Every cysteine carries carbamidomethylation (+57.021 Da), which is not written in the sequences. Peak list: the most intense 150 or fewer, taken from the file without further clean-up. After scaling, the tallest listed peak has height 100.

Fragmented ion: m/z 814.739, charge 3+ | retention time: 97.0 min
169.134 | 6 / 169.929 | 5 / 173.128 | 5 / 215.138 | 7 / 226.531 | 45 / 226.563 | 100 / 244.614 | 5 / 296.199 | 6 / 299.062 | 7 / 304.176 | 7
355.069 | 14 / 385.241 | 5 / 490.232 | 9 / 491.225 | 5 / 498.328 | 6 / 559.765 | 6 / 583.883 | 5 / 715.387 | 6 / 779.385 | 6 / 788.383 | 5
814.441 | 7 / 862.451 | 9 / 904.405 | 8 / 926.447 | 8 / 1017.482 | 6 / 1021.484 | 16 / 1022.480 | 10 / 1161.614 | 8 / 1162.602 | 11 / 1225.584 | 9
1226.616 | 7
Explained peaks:
779.385 → y6+
926.447 → y7+ +F
1225.584 → y10+ +ADI
304.176 → b2+ +FR
1021.484 → b9+
559.765 → b10++ +P
715.387 → y6-CH4SO+
862.451 → y7-CH4SO+
1022.480 → b9+ isotope
Proposed sequence: FRPAYQGSNPVADIFSM[Oxidation]WALR
P(correct): 0.90
Mods: oxidation on M17; Chemical formula: C112H164N30O30S; Theoretical neutral mass: 2441.1950 Da; Explained intensity: 21%; Backbone bonds with an ion: 6 of 20; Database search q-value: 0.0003; Order taken from the database: F1-R2, P3-N9, A12-I14, S16-R21

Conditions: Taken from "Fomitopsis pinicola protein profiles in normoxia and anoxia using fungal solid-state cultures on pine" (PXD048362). The sample is from Fomitopsis pinicola. The protein sample was treated with trypsin for digestion. Run on Orbitrap Exploris 480.